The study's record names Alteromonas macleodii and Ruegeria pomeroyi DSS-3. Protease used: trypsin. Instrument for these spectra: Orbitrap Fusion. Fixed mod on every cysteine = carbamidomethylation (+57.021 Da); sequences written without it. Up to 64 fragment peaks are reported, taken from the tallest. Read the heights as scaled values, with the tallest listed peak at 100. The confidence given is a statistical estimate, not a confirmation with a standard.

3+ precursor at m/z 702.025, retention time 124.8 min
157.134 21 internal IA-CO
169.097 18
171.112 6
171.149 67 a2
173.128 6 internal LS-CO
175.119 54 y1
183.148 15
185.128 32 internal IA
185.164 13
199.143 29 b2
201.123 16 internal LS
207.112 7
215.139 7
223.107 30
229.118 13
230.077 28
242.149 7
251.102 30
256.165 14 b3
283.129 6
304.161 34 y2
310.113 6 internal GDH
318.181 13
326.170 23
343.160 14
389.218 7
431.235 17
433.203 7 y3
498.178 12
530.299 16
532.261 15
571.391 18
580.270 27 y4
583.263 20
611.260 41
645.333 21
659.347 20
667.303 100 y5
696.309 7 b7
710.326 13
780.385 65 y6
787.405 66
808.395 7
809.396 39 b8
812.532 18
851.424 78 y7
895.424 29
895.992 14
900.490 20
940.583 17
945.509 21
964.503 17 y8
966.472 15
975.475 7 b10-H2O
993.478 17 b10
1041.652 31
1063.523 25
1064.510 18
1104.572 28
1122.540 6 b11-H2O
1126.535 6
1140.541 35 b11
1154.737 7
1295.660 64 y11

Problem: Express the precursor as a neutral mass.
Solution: 2103.053 Da; that is (m/z − 1.00728) times 3.

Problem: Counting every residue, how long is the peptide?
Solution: 19 residues in total.

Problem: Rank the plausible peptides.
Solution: VVGMGDHLPSFIALSFEER, 0.99

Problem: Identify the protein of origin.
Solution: DEAD-box ATP-dependent RNA helicase RhpA (rhlE, Q5LTH1, Ruegeria pomeroyi), residues 450 to 468.